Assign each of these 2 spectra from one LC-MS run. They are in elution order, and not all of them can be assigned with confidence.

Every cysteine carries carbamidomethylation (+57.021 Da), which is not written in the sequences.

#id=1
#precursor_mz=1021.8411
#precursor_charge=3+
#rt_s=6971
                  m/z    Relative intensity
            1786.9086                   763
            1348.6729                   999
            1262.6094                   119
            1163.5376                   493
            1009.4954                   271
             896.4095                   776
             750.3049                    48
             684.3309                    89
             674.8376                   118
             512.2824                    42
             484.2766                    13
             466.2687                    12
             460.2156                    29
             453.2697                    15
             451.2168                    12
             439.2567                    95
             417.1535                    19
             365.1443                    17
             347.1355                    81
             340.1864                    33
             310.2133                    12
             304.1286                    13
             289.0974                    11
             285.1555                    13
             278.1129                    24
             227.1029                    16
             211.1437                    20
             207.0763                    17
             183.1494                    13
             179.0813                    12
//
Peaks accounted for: 512.2824 is y_4 | 684.3309 is y_6 | 896.4095 is y_8 | 1009.4954 is y_9 | 1348.6729 is y_12 | 674.8376 is y_12^2+ | 1786.9086 is y_16 | 207.0763 is b_1 | 278.1129 is b_2 | 365.1443 is b_3 | 347.1355 is b_3-H2O | 460.2156 is b_4-H2O | 179.0813 is a_1 | 183.1494 is internal PI-CO | 211.1437 is internal PI | 227.1029 is internal EP | 285.1555 is internal NGI | 289.0974 is internal CQ | 310.2133 is internal IVP | 340.1864 is internal PEI | 417.1535 is internal CQQ | 439.2567 is internal PIVE | 453.2697 is internal PEIL
First choice: (+43.01)-YASICQQNGIVPIVEPEILPDGDHDLK
ID confidence: 0.40
Next best: another sequence or form [0.60]
Observed mass: 3062.501 Da

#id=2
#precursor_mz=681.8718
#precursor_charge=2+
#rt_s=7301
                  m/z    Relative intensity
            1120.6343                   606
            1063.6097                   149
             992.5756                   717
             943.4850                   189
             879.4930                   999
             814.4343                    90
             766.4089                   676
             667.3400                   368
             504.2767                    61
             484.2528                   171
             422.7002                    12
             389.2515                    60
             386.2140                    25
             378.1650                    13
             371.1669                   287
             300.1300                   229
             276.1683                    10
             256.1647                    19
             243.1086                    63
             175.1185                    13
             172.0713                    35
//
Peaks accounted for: 175.1185 is y_1 | 276.1683 is y_2 | 389.2515 is y_3 | 504.2767 is y_4 | 667.3400 is y_5 | 766.4089 is y_6 | 879.4930 is y_7 | 992.5756 is y_8 | 1063.6097 is y_9 | 1120.6343 is y_10 | 172.0713 is b_2 | 243.1086 is b_3 | 300.1300 is b_4 | 371.1669 is b_5 | 484.2528 is b_6 | 378.1650 is internal VYD
First choice: (+43.01)-GAAGALLVYDITR
ID confidence: 0.85
Next best: another sequence or form [0.15]
PTMs: carbamylation on the N-terminus; Chemical formula: C60H99N17O19; Precursor mass error: -0.9 ppm; Observed mass: 1361.729 Da

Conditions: Biological source: Homo sapiens. Experimental condition: clinical group: ovarian cancer metastasis; extract: ECM enrichment, urea solubilization, trypsin digest. Enzyme: trypsin. Instrument for these spectra: Q Exactive.